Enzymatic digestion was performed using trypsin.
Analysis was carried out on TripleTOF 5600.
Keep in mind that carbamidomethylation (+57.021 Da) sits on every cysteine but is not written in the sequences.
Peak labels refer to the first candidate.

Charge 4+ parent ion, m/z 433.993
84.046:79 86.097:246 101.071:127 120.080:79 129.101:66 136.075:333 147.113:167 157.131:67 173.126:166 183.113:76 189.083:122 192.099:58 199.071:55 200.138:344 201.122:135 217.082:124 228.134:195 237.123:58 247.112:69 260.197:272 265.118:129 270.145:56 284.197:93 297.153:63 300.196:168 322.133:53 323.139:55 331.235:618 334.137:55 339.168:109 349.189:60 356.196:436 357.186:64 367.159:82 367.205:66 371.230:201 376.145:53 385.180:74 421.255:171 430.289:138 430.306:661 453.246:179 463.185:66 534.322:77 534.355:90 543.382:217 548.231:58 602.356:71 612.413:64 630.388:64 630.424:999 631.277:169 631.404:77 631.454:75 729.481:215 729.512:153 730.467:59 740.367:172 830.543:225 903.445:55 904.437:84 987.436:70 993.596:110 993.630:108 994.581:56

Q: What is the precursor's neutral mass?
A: Computed: 1731.943 Da. Method: (m/z − 1.00728) × 4.

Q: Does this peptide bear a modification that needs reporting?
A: Nope.

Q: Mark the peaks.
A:
y1 147.11
y2 260.20
y3 331.24
y4 430.31
y5 543.38
y6 630.42
y7 729.48
y8 830.54
y9 993.60
b2 228.13
b3 356.20
b4 453.25
b7 740.37
y1-H2O 129.10
y6-H2O 612.41
b3-NH3 339.17
b9-NH3 987.44
a2 200.14
int TV-H2O 183.11
int SE-H2O 199.07
int TV 201.12
int SE 217.08
int YT-CO 237.12
int YT 265.12
int LVA 284.20
int SLVA 371.23
int PASEY 548.23
immonium L/I 86.10
immonium Q 101.07
immonium Y 136.08

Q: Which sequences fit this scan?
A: NLQPASEYTVSLVAIK - confident

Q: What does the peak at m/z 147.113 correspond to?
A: m/z 147.113 corresponds to y1, i.e. the last residue (K), charge 1+.

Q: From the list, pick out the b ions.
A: b2, b3, b4 and b7.

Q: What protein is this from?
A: Fibronectin (FN1, P02751), residues 1055 to 1070.

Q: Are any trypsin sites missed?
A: Count: 0.